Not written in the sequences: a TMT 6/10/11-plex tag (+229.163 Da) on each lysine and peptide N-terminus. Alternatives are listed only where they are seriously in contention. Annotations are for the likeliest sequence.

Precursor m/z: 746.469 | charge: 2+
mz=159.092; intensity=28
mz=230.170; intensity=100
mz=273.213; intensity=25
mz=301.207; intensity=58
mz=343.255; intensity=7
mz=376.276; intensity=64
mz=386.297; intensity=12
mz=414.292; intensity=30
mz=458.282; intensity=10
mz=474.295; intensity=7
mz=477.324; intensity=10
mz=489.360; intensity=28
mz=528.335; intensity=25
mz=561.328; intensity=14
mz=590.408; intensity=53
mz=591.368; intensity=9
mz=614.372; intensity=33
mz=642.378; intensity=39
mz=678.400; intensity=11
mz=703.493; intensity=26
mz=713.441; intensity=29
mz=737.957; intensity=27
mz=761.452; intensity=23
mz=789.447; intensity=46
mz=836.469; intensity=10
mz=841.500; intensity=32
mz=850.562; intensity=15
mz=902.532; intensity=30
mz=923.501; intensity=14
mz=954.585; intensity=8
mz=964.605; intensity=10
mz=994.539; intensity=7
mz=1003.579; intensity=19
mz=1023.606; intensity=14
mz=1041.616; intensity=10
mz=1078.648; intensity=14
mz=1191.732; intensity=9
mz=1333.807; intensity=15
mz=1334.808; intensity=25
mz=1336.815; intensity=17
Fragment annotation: y1 +K (376.276); y2 +L (489.360); y3 +T (590.408); y4 +I (703.493); y5 +F (850.562); y6 +N (964.605); y7 +N (1078.648); y8 +L (1191.732); b1 +A (301.207); b2 +L (414.292); b3 +N (528.335); b4 +N (642.378); b5 +F (789.447); b6 +I (902.532); b7 +T (1003.579); y6-NH3²⁺ (474.295); a1 (273.213); a2 (386.297); a5 (761.452); precursor-NH3²⁺ (737.957); intact tag (230.170)
Sequences that fit:
#1 ALNNFITLK, probability 99%
Explained intensity: 68% | Bond coverage: 8 of 8 | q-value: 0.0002 | Protein: Bifunctional phosphoribosylaminoimidazole carboxylase/phosphoribosylaminoimidazole succinocarboxamide synthetase (Paics, Q9I7S8) | Position in protein: 409-417 | Taxon: Drosophila melanogaster | Neutral mass: 1490.923 Da | Stretches of unproven order: none

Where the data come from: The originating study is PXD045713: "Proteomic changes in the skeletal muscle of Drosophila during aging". The sample analysed here came from Drosophila melanogaster. The sample: run type: fraction series; strain: w1118; material: thorax (skeletal muscle), male; mixed conditions: age 1 week and 8 weeks; fraction: 15. Protease used: trypsin. The spectra come from Orbitrap Fusion, and fragmentation was by HCD.